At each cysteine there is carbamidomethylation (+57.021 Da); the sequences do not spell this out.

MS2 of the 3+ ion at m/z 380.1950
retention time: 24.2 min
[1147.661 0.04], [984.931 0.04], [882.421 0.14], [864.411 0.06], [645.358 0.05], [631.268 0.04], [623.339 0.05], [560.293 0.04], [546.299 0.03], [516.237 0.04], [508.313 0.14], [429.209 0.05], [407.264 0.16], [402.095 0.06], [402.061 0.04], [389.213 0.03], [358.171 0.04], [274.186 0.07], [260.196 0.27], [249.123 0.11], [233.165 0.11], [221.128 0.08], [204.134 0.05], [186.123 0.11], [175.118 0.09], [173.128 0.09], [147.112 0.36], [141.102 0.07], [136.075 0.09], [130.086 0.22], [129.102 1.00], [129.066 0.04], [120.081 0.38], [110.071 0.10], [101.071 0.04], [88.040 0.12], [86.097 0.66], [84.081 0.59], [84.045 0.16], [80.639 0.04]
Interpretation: AGKGDSDTFIK
Probability correct: 0.99
Competing matches: none close
Modifications: none; Neutral mass: 1137.563 Da; Stretches of unproven order: A1-G2, G4-D5
Labelled peaks: 84.081 Imm-K-NH3, 86.097 Imm-L/I, 88.040 Imm-D, 101.071 a2, 120.081 b3-H2O^2, 129.066 b2, 129.102 y1-H2O, 130.086 y1-NH3, 147.112 y1, 186.123 int. GK, 204.134 y3^2, 221.128 int. TF-CO, 249.123 int. TF, 260.196 y2, 358.171 int. GKGD, 407.264 y3, 429.209 b5, 508.313 y4, 516.237 b6, 623.339 y5, 631.268 b7, 864.411 y8-H2O, 882.421 y8

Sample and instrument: Organism(s): Schistosoma mansoni. Sample details: material: esophageal fragment of adult worm; time: adult, 45 days after mouse infection. The peptides come from proteins digested with trypsin. The data come from Q Exactive HF.